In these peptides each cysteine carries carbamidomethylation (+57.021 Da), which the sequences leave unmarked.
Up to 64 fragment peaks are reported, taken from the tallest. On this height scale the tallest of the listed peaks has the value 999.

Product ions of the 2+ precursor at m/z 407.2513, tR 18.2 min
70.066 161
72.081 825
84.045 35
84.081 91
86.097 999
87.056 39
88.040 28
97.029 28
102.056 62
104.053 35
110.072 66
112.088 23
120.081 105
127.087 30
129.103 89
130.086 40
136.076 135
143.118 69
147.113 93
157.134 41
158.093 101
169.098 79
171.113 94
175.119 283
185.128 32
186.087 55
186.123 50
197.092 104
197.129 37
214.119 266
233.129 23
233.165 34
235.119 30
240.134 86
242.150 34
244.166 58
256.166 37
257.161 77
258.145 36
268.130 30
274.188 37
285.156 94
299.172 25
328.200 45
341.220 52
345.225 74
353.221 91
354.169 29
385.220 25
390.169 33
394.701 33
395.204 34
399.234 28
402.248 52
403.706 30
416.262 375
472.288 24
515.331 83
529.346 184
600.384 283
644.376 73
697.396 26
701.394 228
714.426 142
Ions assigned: 86.097 = L/I immonium | 72.081 = V immonium | 416.262 = y(4) | 175.119 = y(1) | 600.384 = y(6) | 214.119 = b(2) | 529.346 = y(5) | 714.426 = y(7) | 197.092 = b(2)-NH3 | 158.093 = y(1)-NH3 | 171.113 = internal AV | 285.156 = b(3) | 257.161 = a(3) | 345.225 = y(3) | 143.118 = internal AV-CO | 186.087 = internal NA | 186.123 = a(2) | 328.200 = y(3)-NH3 | 157.134 = internal AL-CO | 87.056 = N immonium | 256.166 = internal ALA | 274.188 = y(2) | 242.150 = internal AAV | 185.128 = internal AL | 268.130 = b(3)-NH3 | 399.234 = y(4)-NH3 | 697.396 = y(7)-NH3 | 299.172 = internal NAL | 112.088 = R-NH3 immonium
Shortlist:
1) VNALAAVR (0.99)
PTMs: none | Error: +1.5 ppm | Share of listed intensity explained: 67% | Bonds covered: 7 of 7 | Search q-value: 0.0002 | From protein: V-type proton ATPase subunit B (VAPB, Q25691) | Species: Plasmodium falciparum | Order not shown by the fragments: none

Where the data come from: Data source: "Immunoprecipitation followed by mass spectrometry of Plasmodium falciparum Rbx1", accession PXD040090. The sample comes from Plasmodium falciparum 3D7. Sample conditions: genotype: episomal PfRbx1-myc expression; treatment: Myc-Trap immunoprecipitation; extract: anti-Myc immunoprecipitate eluate. Enzymatic digestion was performed using trypsin. Precursors were fragmented using HCD; instrument: Q Exactive HF.